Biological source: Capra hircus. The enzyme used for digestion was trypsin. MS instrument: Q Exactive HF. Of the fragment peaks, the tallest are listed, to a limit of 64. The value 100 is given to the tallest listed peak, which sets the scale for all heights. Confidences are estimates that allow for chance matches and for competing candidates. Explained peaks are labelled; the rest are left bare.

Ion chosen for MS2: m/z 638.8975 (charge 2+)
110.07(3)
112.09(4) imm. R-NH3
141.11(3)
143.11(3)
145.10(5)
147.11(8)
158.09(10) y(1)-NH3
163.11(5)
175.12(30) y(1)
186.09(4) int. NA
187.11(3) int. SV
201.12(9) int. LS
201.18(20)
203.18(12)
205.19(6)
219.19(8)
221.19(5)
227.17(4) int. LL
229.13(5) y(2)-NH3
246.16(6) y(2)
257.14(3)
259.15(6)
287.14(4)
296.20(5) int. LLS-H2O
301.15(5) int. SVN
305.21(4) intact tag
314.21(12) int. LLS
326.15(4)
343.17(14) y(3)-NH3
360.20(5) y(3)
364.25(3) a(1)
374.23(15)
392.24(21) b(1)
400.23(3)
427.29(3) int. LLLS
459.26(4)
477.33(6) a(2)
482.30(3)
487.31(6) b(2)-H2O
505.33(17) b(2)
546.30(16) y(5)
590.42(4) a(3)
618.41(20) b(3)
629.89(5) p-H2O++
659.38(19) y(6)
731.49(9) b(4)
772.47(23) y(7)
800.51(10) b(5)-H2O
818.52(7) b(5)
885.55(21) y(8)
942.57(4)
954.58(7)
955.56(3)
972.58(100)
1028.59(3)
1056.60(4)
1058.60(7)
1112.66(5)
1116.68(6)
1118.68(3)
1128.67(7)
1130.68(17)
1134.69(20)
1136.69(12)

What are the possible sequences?
(+304.21)-SLLLSVNAR - 0.99

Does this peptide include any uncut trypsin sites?
There are none.

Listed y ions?
y1, y2, y3, y5, y6, y7 and y8.

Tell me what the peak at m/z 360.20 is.
The m/z 360.20 peak is y(3), meaning the last 3 residues (NAR), charge 1+.